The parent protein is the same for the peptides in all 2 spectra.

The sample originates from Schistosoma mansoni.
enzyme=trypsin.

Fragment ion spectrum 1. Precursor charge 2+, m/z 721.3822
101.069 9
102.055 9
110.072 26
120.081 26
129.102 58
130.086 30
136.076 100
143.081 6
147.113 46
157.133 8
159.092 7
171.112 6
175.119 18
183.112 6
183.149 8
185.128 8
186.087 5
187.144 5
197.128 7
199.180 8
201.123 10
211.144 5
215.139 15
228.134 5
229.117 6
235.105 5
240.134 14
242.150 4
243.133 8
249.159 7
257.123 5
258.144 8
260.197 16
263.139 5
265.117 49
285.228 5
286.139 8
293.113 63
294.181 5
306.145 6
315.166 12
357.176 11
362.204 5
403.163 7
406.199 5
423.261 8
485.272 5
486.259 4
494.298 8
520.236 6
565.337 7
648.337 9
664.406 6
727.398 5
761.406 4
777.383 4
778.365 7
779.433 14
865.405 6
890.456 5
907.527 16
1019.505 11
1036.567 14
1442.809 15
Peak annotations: 147.113 y1; 260.197 y2; 423.261 y3; 494.298 y4; 565.337 y5; 664.406 y6; 779.433 y7; 907.527 y8; 1036.567 y9; 293.113 b2; 406.199 b3; 778.365 b6; 1019.505 b9; 648.337 b11++; 129.102 y1-H2O; 130.086 y1-NH3; 265.117 a2; 143.081 int. AA; 171.112 int. VA; 215.139 int. EI-CO; 240.134 int. EK-H2O; 242.150 int. VAA; 243.133 int. EI; 258.144 int. EK; 286.139 int. DVA; 306.145 int. AAY; 357.176 int. DVAA; 486.259 int. IEKD; 102.055 imm. E; 136.076 imm. Y
Peptide call: YEIEKDVAAYIK (99%)

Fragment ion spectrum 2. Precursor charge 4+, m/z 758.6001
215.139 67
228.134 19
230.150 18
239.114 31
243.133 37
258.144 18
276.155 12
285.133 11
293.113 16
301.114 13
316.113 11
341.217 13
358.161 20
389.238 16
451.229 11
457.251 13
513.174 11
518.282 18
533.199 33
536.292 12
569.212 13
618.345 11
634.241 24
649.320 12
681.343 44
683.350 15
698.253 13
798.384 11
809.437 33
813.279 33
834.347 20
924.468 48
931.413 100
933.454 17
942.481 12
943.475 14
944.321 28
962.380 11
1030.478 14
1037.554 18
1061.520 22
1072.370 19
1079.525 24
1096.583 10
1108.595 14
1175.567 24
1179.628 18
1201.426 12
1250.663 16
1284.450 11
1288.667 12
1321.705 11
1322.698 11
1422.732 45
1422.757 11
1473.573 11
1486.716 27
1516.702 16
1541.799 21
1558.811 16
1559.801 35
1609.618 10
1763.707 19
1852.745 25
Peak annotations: 276.155 y2; 389.238 y3; 518.282 y4; 681.343 y5; 809.437 y6; 924.468 y7; 1037.554 y8; 1108.595 y9; 1179.628 y10; 1250.663 y11; 1321.705 y12; 1422.757 y13; 1559.801 y14; 301.114 b3; 569.212 b5; 698.253 b6; 813.279 b7; 944.321 b8; 1072.370 b9; 1201.426 b10; 1609.618 b14; 1852.745 b17; 258.144 y2-H2O; 1541.799 y14-H2O; 1284.450 b11-H2O; 1763.707 b16-H2O; 513.174 int. DMHE; 1322.698 y12 iso1
Peptide call: NADMHEDMQETAVHTAAAALDKYEIEK (99%)
Probably mixed in: LEDAETKPIVM[+15.9949]VPSITHFDD [z=3] - 243.133 b2; 358.161 b3; 533.199 y4; 634.241 y5; 931.413 y8; 1030.478 y9; 1096.583 b10; 1486.716 y13

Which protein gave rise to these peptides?
Probable dynein light chain (Q94748).

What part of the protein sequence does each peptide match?
NADMHEDMQETAVHTAAAALDKYEIEK (10-36), YEIEKDVAAYIK (32-43).

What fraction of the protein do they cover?
34 of 89 residues (38%).